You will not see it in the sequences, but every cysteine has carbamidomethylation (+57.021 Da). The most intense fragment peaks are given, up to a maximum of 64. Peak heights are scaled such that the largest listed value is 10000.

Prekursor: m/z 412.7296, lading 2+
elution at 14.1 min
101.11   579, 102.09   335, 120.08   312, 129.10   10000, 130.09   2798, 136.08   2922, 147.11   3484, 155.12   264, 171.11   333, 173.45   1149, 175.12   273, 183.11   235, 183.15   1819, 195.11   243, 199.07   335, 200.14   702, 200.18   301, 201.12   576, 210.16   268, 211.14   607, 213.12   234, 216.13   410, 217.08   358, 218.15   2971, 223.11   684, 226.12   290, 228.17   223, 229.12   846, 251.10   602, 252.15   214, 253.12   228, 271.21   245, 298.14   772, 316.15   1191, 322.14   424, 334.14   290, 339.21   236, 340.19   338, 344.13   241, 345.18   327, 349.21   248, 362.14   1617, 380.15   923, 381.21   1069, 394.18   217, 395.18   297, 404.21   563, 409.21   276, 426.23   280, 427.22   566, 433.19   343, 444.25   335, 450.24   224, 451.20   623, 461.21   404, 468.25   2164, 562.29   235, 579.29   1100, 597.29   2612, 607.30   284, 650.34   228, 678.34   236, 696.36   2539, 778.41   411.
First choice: KVESYAK [99%]
Modifications: none; Precursor mass error: +0.8 ppm; Explained intensity: 80%; Protein's organism: Fusobacterium nucleatum; Measured neutral mass: 823.445 Da; Residues whose order the peaks leave open: none
Marked peaks: 101.11 = a1, 129.10 = y1-H2O, 130.09 = y1-NH3, 136.08 = immonium Y, 147.11 = y1, 199.07 = int(ES-H2O), 200.14 = y2-H2O, 200.18 = a2, 201.12 = y2-NH3, 210.16 = b2-H2O, 211.14 = b2-NH3, 217.08 = int(ES), 218.15 = y2, 223.11 = int(SY-CO), 228.17 = b2, 229.12 = int(VE), 251.10 = int(SY), 298.14 = int(VES-H2O), 316.15 = int(VES), 339.21 = b3-H2O, 340.19 = b3-NH3, 362.14 = int(ESY-H2O), 380.15 = int(ESY), 381.21 = y3, 404.21 = prec-NH3++, 426.23 = b4-H2O, 427.22 = b4-NH3, 444.25 = b4, 468.25 = y4, 579.29 = y5-H2O, 597.29 = y5, 607.30 = b5, 678.34 = b6, 696.36 = y6

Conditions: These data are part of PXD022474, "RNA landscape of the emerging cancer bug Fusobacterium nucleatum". The sample derives from Fusobacterium nucleatum subsp. nucleatum ATCC 23726. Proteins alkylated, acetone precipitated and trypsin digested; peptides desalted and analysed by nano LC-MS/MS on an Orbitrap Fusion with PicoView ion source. Conditions of this sample: strain: ATCC 23726. The proteins underwent trypsin digestion. Note that the data were acquired on Orbitrap Fusion with HCD fragmentation.